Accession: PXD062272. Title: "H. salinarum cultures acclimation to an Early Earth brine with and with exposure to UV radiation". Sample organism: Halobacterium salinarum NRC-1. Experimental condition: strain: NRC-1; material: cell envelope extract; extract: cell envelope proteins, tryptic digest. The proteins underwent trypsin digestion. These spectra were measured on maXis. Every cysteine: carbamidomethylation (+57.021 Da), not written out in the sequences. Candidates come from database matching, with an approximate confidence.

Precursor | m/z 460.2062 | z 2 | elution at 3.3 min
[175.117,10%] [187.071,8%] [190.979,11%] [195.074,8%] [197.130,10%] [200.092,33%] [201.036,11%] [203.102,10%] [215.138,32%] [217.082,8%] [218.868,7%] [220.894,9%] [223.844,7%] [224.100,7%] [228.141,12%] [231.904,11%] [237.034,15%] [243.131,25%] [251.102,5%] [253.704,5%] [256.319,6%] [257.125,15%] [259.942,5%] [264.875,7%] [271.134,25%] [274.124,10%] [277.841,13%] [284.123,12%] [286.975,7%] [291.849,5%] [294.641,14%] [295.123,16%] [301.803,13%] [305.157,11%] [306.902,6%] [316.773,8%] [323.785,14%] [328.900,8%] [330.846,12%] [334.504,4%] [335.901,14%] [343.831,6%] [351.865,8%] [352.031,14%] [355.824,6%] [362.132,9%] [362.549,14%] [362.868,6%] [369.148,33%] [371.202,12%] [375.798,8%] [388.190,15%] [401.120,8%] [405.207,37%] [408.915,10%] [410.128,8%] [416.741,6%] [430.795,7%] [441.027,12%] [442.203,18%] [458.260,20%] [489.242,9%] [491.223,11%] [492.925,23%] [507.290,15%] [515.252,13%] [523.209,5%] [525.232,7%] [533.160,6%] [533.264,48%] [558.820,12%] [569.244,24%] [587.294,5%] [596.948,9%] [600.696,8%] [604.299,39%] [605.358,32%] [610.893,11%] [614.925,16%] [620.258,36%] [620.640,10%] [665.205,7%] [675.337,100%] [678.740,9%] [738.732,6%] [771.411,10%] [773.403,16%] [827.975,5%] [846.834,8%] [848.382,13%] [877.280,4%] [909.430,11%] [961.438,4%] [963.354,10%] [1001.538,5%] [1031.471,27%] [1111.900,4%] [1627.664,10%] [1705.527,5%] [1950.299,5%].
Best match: ADLEDSNR
Assignment confidence: 90%
Also possible: n/a
Modified residues: none; Formula: C35H58N12O17; Theoretical neutral mass: 918.4043 Da; From protein: UbiB family protein (VNG_1770C, A0A510N7K6); Species: Halobacterium salinarum; Precursor neutral mass: 918.398 Da; Residues whose order the peaks leave open: D5-N7
Peak assignments:
y1 175.117
b2 187.071
y4 491.223
y5 620.258
y7 848.382